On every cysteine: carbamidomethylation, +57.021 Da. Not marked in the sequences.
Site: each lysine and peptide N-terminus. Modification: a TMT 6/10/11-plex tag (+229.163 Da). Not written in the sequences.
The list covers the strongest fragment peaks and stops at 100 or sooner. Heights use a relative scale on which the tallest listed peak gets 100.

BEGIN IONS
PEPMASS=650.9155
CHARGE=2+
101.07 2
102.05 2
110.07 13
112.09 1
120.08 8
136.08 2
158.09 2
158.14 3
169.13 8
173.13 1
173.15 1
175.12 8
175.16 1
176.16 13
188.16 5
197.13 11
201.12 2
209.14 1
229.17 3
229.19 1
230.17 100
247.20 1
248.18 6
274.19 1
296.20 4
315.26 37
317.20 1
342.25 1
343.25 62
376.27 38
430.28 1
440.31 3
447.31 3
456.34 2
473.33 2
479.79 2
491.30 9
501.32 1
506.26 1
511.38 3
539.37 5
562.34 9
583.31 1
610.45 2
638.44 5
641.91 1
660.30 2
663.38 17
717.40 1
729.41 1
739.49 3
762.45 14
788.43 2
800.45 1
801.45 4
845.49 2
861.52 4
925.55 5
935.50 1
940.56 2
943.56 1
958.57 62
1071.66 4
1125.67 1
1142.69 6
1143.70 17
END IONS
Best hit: LPVVTADK
Estimated confidence: 0.99
Not ruled out: -
Formula: C54[13C]8H107N11[15N]2O16
Theoretical neutral mass: 1299.8168 Da
Precursor error: -0.3 ppm
Backbone bonds with an ion: 7 of 7
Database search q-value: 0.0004
Species: Nematostella vectensis
Order taken from the database: none
Fragment ions:
169.13	int PV-28
173.13	int VT-28
197.13	int PV
201.12	int VT
230.17	tag ion
296.20	int PVV
315.26	a1
343.25	b1
376.27	y1
440.31	b2
479.79	y7^2+
491.30	y2
511.38	a3
539.37	b3
562.34	y3
583.31	int PVVTAD
610.45	a4
638.44	b4
641.91	precursor-18^2+
663.38	y4
739.49	b5
762.45	y5
861.52	y6
925.55	b7
940.56	y7-18
958.57	y7

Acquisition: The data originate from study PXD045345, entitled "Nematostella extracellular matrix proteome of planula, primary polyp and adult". The sample originates from Nematostella vectensis. Sample details: material: decellularized mesoglea (extracellular matrix). The digestion used trypsin. The spectra were recorded on Q Exactive.